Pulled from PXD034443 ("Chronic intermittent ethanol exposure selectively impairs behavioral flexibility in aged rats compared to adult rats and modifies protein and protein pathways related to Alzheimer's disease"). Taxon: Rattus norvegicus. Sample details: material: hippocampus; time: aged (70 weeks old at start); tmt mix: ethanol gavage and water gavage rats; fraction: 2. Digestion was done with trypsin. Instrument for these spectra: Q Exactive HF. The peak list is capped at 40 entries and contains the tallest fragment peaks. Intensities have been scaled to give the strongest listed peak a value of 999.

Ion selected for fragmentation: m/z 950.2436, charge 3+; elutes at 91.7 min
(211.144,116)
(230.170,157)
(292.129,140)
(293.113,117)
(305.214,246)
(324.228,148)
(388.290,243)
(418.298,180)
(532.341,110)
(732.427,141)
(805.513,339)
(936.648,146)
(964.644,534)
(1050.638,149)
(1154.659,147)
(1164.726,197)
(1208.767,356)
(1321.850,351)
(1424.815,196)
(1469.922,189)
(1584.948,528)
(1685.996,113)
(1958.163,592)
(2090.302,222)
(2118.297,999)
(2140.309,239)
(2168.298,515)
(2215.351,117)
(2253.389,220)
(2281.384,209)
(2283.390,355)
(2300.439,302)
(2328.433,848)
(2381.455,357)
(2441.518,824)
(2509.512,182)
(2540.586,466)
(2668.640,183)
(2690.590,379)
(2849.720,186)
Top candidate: [+304.2071]-LNK[+304.2071]PFLFDTK[+304.2071]PLIVQY
Reliability: highly likely, 90%
Mass error: +0.2 ppm
Bonds covered: 7 of 15
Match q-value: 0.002
Protein: Calnexin (Canx, P35565)
Location: 136-151
Species: Rattus norvegicus
Peptide ends: one end was not made by the enzyme
Residues whose order the peaks leave open: P4-F5, F7-T9, P11-Y16
Annotation:
732.427: y_6
1164.726: y_7 +K[+304.2071]
418.298: b_1 +[+304.2071]-L
532.341: b_2 +N
964.644: b_3 +K[+304.2071]
1208.767: b_5 +PF
1321.850: b_6 +L
292.129: y_2-H2O
293.113: y_2-NH3
1050.638: b_10-NH3++
936.648: a_3
305.214: intact tag